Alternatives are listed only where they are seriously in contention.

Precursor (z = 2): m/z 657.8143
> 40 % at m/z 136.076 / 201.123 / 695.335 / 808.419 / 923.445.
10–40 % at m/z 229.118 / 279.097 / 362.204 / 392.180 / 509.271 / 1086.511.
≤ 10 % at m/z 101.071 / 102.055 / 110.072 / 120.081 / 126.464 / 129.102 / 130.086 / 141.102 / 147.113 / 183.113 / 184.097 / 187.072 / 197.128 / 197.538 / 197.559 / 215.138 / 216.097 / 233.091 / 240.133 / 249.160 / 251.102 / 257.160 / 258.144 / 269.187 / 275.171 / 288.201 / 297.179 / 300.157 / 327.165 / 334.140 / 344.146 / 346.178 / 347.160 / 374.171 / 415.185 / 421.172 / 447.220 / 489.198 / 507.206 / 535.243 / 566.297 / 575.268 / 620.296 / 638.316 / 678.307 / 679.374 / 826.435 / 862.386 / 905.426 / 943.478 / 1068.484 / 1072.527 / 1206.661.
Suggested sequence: DLYDLGEFSQK
Match probability: 99%
Competing matches: none
PTMs: none
Formula: C59H87N13O21
Precursor mass error: +0.1 ppm
Cleavages seen: 9 of 10
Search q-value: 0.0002
Species: Sordaria macrospora
Neutral mass: 1313.614 Da
Cleavage: one end was not made by the enzyme
Order not fixed by the main ion series: D1-L2
Peak annotations: 101.071 Q immonium, 102.055 E immonium, 120.081 F immonium, 129.102 y(1)-18, 130.086 y(1)-17, 136.076 Y immonium, 147.113 y(1), 187.072 int GE, 201.123 a(2), 216.097 int SQ, 229.118 b(2), 251.102 int YD-28, 257.160 y(2)-18, 258.144 y(2)-17, 275.171 y(2), 279.097 int YD, 300.157 int LGE, 334.140 int GEF, 362.204 y(3), 374.171 b(3)-18, 392.180 b(3), 415.185 int DLGE, 421.172 int GEFS, 447.220 int LGEF, 489.198 b(4)-18, 507.206 b(4), 509.271 y(4), 535.243 y(9)-17^2, 620.296 b(5), 638.316 y(5), 678.307 y(6)-17, 695.335 y(6), 808.419 y(7), 905.426 y(8)-18, 923.445 y(8), 1086.511 y(9)

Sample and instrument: The sample was obtained from Sordaria macrospora. The digesting enzyme was trypsin.